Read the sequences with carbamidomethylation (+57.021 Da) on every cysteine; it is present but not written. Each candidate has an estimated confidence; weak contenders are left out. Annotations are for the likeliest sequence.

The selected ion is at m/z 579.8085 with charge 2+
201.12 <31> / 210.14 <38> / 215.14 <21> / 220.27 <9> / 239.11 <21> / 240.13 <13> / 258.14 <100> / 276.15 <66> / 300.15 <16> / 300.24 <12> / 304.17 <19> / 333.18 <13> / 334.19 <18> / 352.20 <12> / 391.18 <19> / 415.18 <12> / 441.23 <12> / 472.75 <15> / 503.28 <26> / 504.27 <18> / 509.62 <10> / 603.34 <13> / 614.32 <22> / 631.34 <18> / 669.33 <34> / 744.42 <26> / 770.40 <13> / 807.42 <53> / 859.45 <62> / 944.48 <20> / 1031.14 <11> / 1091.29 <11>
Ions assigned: 258.14 [y2-H2O], 276.15 [y2], 859.45 [y8], 503.28 [y5], 744.42 [y7], 614.32 [y6-NH3], 631.34 [y6], 300.15 [b3], 333.18 [y3], 415.18 [b4]
Hits:
1. DALDIQGLGEK (90%)
Chemical formula: C49H83N13O19 | Monoisotopic mass: 1157.5928 Da | Precursor mass error: +8.3 ppm | Share of listed intensity explained: 46% | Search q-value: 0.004 | Residues the ladder does not order: D1-L3, G7-L8, E10-K11

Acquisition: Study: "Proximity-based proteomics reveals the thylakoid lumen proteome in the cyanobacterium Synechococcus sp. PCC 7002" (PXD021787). Species in the dataset: Synechococcus sp. and Picosynechococcus sp. PCC 7002. Sample conditions: strain: PCC 7002; material: cells; medium: A+ medium, 37 °C, continuous light; treatment: biotin-phenol 2.5 mM 30 min then H2O2 10 mM 1 min (APEX2 labelling); extract: streptavidin enrichment of biotinylated proteins, on-bead trypsin digest. The digesting enzyme was trypsin. For these measurements the instrument was Q Exactive HF-X. The software merged each recognised isotope cluster into one peak at charge 1.